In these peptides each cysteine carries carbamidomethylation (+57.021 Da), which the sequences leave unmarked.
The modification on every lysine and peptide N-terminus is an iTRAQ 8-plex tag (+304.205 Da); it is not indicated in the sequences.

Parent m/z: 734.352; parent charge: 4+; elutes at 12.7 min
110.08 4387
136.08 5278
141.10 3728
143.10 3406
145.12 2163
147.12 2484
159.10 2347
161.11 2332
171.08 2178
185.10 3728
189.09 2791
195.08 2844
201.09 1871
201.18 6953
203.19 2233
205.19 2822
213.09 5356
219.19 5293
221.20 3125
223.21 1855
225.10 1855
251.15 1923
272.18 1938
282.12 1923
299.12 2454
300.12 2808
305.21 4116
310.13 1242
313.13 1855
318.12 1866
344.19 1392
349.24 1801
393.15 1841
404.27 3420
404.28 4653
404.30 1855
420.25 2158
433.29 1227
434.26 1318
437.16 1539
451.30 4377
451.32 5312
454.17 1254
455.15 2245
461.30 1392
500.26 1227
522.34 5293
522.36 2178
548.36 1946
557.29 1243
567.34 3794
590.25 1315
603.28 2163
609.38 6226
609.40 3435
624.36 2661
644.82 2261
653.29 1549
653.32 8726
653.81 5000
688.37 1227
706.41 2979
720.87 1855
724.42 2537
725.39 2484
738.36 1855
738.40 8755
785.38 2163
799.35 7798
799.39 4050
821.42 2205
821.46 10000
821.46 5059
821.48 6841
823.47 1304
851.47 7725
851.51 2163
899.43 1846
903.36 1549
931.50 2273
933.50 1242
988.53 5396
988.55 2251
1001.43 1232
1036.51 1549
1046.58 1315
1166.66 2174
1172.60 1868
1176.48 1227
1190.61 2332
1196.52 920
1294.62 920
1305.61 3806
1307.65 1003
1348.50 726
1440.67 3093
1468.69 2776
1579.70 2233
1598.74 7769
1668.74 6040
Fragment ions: 451.32 (y1) | 522.36 (y2) | 609.38 (y3) | 724.42 (y4) | 821.46 (y5) | 404.28 (b1) | 567.34 (b2) | 624.36 (b3) | 738.40 (b4) | 851.51 (b5) | 988.55 (b6) | 1190.61 (b8) | 1305.61 (b9) | 653.32 (b9^2) | 1468.69 (b10) | 899.43 (b13^2) | 706.41 (y4-H2O) | 931.50 (y6-H2O) | 1172.60 (b8-H2O) | 644.82 (b9-NH3^2) | 1579.70 (b11-H2O) | 455.15 (int HSDD) | 305.21 (intact tag)
Ranked matches:
- VYGNLHSDDYEAETSQPDSAK | firm, 99%
Elemental formula: C112[13C]14H192N32[15N]2O46 | Monoisotopic mass: 2933.4140 Da | Matched intensity: 28% | Bond coverage: 15 of 20 | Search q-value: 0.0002 | Precursor neutral mass: 2933.379 Da

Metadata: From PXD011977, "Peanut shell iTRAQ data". Derived from Arachis hypogaea. Experimental condition: run type: fraction series; material: shell; extract: high-pH reversed-phase peptide fraction; itraq channels: mixed treatment conditions. Digestion of the proteins employed trypsin. MS used: TripleTOF 5600.